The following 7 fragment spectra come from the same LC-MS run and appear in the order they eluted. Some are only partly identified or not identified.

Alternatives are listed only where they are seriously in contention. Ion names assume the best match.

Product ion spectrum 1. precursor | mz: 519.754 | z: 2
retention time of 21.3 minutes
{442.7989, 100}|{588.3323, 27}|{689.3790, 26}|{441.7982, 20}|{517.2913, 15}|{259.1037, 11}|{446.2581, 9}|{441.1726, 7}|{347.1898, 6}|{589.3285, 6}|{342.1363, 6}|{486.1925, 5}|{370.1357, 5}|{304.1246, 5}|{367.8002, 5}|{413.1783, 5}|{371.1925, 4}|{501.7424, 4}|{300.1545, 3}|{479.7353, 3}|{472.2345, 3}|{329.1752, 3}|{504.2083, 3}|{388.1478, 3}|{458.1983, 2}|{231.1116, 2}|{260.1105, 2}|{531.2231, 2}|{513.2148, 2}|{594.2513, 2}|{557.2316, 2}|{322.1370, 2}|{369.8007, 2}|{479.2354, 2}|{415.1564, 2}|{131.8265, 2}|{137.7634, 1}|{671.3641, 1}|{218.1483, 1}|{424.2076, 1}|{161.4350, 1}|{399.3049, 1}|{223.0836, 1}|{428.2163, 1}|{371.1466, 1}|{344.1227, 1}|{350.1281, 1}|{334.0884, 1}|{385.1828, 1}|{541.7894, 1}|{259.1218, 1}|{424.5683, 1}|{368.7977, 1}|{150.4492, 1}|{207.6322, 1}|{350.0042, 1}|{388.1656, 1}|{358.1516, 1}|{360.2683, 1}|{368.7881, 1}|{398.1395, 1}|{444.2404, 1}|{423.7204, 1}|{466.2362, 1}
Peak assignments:
mz,ion
218.15,y2
300.15,internal-AVE
322.14,a2
329.18,y3-H2O
347.19,y3
350.13,b2
371.19,internal-AAVE
446.26,y4
504.21,b4-H2O
517.29,y5
588.33,y6
671.36,y7-H2O
689.38,y7
Proposed peptides:
- (+57.02)-EYTAAVEAK	70%
- other	30%

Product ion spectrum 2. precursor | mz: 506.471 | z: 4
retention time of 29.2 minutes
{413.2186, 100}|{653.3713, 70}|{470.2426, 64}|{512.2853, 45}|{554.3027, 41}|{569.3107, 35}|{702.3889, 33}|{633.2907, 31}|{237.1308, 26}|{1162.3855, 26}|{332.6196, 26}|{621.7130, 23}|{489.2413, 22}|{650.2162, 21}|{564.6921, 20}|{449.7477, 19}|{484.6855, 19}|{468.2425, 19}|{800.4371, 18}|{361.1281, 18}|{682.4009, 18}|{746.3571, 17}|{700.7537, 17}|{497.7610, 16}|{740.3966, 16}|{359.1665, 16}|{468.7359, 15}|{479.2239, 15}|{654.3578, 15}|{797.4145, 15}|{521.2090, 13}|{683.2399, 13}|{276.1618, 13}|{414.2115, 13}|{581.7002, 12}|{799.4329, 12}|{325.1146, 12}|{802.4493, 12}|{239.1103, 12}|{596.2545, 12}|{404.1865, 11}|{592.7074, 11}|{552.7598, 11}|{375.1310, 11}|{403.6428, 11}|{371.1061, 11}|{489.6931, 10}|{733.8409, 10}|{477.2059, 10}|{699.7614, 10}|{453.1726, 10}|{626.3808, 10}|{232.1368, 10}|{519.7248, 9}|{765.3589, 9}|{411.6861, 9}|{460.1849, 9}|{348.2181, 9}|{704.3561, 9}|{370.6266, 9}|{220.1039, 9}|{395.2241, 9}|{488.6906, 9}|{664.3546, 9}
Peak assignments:
mz,ion
237.13,b2
276.16,y2
460.18,b8^2+
470.24,y3
479.22,y7^2+
552.76,y8^2+
569.31,y4
596.25,y14^3+
682.40,y5
733.84,y12^2+
797.41,y6
Proposed peptides:
- VHC(+57.02)C(+57.02)PHGAFC(+57.02)DLVH(+57.02)TR	65%
- other	35%

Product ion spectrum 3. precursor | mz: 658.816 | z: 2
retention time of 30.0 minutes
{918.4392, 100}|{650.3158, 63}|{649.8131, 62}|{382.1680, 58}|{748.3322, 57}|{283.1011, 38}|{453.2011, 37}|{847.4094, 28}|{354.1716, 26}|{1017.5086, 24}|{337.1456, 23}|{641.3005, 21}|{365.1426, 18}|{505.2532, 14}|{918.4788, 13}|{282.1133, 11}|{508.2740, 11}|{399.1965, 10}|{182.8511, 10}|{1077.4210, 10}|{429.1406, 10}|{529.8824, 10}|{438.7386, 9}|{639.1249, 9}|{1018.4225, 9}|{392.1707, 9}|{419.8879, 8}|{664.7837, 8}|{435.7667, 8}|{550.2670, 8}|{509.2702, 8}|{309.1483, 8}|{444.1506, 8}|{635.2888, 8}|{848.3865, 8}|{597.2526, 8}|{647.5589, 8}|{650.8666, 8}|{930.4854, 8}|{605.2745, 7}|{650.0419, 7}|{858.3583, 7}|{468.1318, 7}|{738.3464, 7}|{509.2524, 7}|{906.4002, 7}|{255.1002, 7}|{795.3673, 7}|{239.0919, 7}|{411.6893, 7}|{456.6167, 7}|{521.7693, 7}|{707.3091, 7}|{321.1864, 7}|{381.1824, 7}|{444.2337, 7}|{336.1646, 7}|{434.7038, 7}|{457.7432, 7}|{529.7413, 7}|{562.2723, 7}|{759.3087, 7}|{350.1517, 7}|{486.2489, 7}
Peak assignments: nothing assigned
Proposed peptides: unidentified

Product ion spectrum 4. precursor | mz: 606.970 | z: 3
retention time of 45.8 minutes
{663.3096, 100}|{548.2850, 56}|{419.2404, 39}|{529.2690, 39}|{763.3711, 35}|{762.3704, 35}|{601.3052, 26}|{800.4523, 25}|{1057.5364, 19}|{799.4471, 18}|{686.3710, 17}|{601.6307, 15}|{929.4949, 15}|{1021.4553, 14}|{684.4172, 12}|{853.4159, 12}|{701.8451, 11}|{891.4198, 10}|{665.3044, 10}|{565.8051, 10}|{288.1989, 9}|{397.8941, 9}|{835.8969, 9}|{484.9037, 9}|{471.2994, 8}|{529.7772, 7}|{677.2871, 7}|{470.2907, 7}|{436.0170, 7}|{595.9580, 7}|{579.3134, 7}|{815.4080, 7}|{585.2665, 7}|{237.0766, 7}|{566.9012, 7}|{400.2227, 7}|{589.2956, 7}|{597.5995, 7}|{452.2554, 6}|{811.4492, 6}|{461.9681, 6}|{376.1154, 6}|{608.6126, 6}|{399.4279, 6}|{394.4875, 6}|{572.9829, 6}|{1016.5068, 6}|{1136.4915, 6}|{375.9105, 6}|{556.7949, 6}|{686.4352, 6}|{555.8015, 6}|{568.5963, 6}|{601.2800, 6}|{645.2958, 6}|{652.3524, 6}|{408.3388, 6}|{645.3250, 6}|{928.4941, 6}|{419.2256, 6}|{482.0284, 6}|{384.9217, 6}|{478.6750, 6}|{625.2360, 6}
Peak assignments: nothing assigned
Proposed peptides: no peptide assigned

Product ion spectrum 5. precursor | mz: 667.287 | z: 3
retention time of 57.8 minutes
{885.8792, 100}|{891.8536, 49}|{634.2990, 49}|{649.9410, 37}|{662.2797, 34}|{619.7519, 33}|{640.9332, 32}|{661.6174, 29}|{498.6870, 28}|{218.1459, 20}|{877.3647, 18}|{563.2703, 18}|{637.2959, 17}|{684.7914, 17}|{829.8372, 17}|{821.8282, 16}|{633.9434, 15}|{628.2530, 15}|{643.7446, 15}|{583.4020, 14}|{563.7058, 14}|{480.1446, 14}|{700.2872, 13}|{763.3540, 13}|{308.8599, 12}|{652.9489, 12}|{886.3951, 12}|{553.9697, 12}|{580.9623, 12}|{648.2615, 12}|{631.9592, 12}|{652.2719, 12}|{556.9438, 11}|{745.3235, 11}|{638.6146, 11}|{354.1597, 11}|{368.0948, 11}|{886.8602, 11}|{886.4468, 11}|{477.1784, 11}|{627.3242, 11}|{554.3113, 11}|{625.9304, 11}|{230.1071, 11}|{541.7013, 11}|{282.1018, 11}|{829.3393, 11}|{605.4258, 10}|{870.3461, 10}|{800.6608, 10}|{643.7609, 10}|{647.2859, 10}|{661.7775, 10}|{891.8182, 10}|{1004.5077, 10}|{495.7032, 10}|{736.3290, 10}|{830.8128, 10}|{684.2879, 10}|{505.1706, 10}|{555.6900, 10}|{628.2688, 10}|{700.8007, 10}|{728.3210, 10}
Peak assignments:
mz,ion
218.15,y2
563.27,y5
634.30,y6
643.76,y11^2+
661.62,precursor-NH3^3+
700.29,y12^2+
745.32,y7-NH3
829.34,y14^2+
829.84,y14^2+ M+1
877.36,y15-NH3^2+
885.88,y15^2+
Proposed peptides:
- TQLEELEDELQATEDAK with a calcium ion in place of two protons (+37.947 Da); the site is not settled	40%
- other	60%

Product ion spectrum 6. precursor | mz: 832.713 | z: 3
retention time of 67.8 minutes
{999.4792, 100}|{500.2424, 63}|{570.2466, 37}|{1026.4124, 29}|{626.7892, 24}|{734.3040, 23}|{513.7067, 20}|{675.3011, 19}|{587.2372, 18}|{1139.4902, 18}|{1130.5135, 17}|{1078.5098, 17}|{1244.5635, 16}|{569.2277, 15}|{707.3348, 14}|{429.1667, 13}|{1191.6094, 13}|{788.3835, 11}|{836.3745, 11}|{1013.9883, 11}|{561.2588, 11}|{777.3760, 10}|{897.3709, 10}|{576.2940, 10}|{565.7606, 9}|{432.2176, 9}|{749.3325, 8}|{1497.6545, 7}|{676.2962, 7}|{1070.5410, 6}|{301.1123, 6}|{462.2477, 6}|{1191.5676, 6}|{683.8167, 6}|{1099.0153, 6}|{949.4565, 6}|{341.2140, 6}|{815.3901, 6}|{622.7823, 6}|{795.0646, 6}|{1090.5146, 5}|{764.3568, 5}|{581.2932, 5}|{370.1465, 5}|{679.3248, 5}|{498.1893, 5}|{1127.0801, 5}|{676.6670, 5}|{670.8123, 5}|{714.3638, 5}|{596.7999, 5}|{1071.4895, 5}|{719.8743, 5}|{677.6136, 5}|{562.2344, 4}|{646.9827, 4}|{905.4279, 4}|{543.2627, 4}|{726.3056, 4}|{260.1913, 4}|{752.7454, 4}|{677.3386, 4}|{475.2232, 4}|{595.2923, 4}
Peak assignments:
mz,ion
301.11,b2
341.21,internal-ILN
429.17,b3
432.22,y3
498.19,b4-H2O
500.24,y8^2+
561.26,y4
565.76,y9^2+
569.23,b5-H2O
587.24,b5
622.78,y10^2+
670.81,y11-NH3^2+
675.30,y5
679.32,y11^2+
734.30,b6
788.38,y6
897.37,b7
999.48,y8
1026.41,b8
1130.51,y9
1139.49,b9
1244.56,y10
1497.65,b12
Proposed peptides:
- (+57.02)-DQQSAFYEILNMPNLNEEQR	35%
- D(+57.02)QQSAFYEILNMPNLNEEQR	25%
- other	40%
These differ only in where the modification sits.

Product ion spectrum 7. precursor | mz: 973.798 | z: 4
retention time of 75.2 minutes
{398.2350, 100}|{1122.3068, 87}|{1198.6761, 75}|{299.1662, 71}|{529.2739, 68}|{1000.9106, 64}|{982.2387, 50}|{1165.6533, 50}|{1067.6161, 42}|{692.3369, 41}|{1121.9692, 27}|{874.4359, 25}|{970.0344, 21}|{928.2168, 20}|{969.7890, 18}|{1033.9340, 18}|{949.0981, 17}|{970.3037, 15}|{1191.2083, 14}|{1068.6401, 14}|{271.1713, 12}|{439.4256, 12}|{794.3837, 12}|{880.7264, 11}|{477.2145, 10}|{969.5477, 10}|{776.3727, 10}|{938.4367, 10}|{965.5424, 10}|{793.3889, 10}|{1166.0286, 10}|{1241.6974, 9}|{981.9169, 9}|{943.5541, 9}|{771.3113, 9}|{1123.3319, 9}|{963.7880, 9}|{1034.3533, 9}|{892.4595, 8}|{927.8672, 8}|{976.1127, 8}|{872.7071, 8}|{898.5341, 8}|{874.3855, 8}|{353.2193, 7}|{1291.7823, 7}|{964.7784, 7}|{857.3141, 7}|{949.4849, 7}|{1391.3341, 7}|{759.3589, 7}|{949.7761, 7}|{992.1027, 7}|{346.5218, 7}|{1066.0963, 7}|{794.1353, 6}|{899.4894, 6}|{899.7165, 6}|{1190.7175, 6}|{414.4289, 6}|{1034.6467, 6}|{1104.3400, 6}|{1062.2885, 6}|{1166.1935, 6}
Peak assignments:
mz,ion
271.17,a2
299.17,b2
398.24,b3
529.27,b4
692.34,b5
776.37,b6-NH3
793.39,b6
794.14,y20^3+
874.44,b7-H2O
892.46,b7
898.53,y23^3+
949.48,b8
969.55,precursor-NH3^4+
981.92,y25^3+
1000.91,y26^3+
1033.93,y27^3+
1067.62,y28^3+
1121.97,y29^3+
1122.31,y29^3+ M+1
1165.65,y30^3+
1190.72,y20^2+
1198.68,y31^3+
Proposed peptides:
- (+57.02)-LQVMYTVGYSLSLATLLLALLILSLFRRLHC(+57.02)TR	40%
- other	60%

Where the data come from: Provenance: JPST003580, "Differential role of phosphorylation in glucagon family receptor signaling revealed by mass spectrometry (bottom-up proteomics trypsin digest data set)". Organism(s): Homo sapiens. Recorded for this sample: strain: FreeStyle 293-F; material: cells; treatment: vehicle (DMSO); time: 10 min. Protease for the digest: trypsin.